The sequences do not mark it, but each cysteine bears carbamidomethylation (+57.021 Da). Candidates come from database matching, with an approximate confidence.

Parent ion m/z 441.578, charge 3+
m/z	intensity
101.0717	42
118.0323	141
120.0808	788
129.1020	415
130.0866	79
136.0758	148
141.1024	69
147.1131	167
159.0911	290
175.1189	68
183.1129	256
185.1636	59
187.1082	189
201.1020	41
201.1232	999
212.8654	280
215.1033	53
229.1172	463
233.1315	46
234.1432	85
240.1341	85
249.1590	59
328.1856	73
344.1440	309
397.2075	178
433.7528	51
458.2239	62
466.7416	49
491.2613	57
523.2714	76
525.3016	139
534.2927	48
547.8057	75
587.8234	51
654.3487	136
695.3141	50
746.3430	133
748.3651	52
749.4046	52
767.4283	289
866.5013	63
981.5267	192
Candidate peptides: {"LDLDVLEKYSK": "very strong"}
Modifications: none
Theoretical neutral mass: 1321.7129 Da
Cleavages seen: 9 of 10
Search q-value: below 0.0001
Taxon: Dreissena polymorpha
Precursor neutral mass: 1321.712 Da
Peak identities:
147.1131: y1
234.1432: y2
397.2075: y3
525.3016: y4
654.3487: y5
767.4283: y6
866.5013: y7
433.7528: y7^2+
981.5267: y8
491.2613: y8^2+
547.8057: y9^2+
229.1172: b2
129.1020: y1-18
130.0866: y1-17
749.4046: y6-18
201.1232: a2
187.1082: internal DV-28
215.1033: internal DV
328.1856: internal LDV
344.1440: internal DLD
534.2927: internal LEKY
136.0758: Imm-Y

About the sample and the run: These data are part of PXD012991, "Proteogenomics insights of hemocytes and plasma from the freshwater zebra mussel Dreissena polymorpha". Sample species: Dreissena polymorpha. Proteins were cut into peptides with trypsin. Acquisition was done on Q Exactive.